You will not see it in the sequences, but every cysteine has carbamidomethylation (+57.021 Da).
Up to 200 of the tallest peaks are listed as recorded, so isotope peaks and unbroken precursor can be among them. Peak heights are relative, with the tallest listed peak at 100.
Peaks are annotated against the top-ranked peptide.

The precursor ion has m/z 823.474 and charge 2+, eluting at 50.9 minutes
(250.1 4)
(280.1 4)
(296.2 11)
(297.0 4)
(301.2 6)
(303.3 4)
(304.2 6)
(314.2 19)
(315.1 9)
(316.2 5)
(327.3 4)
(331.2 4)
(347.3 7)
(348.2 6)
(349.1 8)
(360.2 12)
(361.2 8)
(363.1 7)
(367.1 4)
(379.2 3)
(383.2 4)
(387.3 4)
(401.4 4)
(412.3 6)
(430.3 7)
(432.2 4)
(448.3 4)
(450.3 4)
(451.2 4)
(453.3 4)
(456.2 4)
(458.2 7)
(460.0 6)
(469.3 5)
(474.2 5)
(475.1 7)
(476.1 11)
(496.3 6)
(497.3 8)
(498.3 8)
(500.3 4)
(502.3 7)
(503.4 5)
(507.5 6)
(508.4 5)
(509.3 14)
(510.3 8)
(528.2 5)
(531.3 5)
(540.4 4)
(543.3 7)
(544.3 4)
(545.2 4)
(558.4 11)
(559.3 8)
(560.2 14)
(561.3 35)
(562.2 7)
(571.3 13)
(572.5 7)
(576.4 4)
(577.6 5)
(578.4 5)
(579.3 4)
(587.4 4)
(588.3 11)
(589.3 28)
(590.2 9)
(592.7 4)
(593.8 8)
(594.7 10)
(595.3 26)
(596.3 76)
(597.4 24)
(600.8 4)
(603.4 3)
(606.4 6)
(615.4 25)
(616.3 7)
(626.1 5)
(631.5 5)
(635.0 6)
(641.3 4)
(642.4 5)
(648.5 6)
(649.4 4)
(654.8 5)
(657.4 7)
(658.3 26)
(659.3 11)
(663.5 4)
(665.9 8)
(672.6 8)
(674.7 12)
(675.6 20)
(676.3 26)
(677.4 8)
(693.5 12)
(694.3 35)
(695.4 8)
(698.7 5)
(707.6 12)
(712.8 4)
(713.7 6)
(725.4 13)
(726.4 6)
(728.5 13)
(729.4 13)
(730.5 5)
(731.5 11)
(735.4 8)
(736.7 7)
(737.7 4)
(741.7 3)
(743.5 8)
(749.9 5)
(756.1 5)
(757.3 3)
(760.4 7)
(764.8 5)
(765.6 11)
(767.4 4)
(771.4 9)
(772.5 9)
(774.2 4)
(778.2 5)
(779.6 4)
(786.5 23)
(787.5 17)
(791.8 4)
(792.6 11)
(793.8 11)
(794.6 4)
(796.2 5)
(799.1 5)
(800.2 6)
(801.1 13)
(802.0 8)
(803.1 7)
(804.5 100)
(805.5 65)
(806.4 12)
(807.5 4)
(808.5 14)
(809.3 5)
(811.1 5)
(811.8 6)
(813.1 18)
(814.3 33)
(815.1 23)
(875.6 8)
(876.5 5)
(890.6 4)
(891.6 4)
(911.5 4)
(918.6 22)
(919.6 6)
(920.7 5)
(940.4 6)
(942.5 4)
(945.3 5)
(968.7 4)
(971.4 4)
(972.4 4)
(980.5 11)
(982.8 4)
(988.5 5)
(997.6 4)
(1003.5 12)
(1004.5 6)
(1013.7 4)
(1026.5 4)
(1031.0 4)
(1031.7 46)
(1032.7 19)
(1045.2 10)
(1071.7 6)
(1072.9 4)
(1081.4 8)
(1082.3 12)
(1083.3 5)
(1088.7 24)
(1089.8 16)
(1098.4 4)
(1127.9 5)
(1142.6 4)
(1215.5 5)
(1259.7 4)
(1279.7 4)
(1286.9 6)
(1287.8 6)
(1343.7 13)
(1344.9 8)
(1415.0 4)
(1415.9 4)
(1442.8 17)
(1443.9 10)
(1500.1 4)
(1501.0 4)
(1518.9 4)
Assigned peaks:
y3	303.3
y4	360.2
y6	558.4
y7	615.4
y7 13C	616.3
b6-NH3	641.3
b6	658.3
b6 13C	659.3
y8	728.5
a7	743.5
b7	771.4
prec-H2O²⁺	814.3
y9	875.6
y9 13C	876.5
b8	918.6
b8 13C	919.6
y10	988.5
b9-H2O	1013.7
b9	1031.7
b9 13C	1032.7
b10	1088.7
b10 13C	1089.8
y13	1279.7
b12	1286.9
b12 13C	1287.8
b13	1343.7
b13 13C	1344.9
b14	1442.8
b14 13C	1443.9
Top candidate: RPLGSFLFLGPTGVGK
Match probability: 0.99
Alternative assignments: nothing close
Monoisotopic mass: 1644.9352 Da
Bonds covered: 9 of 15
Protein's organism: Trypanosoma brucei
Precursor neutral mass: 1644.933 Da

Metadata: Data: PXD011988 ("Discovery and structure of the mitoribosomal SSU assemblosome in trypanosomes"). The material is from Trypanosoma brucei brucei TREU927. Reduction (TCEP), alkylation (iodoacetamide), Lys-C and trypsin digestion, Sep-Pak tC18 cleanup; LC-MS/MS on LTQ Orbitrap Elite, 120,000 resolution MS1, ion trap fragmentation. Sample details: strain: TREU927; material: affinity-purified mitoribosomal small subunit assembly intermediate. The proteins underwent trypsin digestion. Spectra from LTQ Orbitrap Elite. Expect fragment mass errors of up to 0.5 m/z.